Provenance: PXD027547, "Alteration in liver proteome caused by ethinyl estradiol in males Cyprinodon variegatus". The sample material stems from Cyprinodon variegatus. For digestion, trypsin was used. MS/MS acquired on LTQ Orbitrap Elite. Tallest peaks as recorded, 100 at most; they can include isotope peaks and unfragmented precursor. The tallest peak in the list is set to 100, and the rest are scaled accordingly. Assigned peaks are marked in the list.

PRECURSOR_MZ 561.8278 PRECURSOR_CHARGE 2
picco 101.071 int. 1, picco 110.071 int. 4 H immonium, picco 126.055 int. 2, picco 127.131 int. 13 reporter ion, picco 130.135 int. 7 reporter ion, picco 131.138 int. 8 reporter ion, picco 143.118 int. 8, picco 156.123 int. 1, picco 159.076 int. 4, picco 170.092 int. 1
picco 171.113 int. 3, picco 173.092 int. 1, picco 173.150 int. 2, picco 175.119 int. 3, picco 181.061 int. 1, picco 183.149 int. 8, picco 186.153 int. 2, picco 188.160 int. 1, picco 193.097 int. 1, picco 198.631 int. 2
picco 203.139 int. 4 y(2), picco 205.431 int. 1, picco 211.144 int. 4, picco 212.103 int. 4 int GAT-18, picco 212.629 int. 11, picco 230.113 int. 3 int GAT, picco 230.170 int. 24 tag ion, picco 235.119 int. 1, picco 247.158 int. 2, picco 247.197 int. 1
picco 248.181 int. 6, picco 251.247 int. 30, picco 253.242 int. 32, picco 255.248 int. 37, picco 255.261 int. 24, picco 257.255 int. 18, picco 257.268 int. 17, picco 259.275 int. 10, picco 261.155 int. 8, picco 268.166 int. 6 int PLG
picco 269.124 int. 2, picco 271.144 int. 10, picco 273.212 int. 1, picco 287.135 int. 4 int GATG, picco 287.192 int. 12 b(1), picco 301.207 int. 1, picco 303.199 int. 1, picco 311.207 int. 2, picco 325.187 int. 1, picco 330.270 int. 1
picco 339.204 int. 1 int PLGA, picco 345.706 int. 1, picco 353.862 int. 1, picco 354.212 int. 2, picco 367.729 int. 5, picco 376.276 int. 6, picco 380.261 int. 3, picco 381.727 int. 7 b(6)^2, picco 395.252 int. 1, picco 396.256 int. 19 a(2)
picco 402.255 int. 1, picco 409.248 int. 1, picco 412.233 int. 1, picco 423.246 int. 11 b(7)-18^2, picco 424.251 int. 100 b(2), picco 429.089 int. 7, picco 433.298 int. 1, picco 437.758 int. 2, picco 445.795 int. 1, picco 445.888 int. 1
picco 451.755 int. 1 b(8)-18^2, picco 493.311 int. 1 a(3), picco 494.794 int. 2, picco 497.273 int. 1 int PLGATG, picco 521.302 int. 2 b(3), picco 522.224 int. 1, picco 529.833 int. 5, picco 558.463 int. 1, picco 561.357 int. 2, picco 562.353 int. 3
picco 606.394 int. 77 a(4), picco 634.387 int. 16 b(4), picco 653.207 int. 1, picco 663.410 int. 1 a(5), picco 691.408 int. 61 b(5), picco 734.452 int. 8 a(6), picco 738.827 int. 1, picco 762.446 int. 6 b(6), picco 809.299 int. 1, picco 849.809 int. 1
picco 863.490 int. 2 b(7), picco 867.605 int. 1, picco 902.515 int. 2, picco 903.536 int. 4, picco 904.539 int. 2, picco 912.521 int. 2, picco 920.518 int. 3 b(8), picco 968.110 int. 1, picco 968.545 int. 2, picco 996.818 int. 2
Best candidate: [TMT6plex]-GHPLGATGLA
How sure: 99%
Modifications: a TMT 6/10/11-plex tag on the N-terminus
Formula: C47[13C]4H84N13[15N]O14
Calculated monoisotopic mass: 1121.6396 Da
Precursor mass error: +1.3 ppm
Intensity explained: 55%
Cleavages seen: 8 of 9
Protein: Sterol carrier protein 2 (A0A3Q2CYW3)
Position in protein: 346-355
Protein's organism: Cyprinodon variegatus
Precursor neutral mass: 1121.641 Da
Termini: one end was not made by the enzyme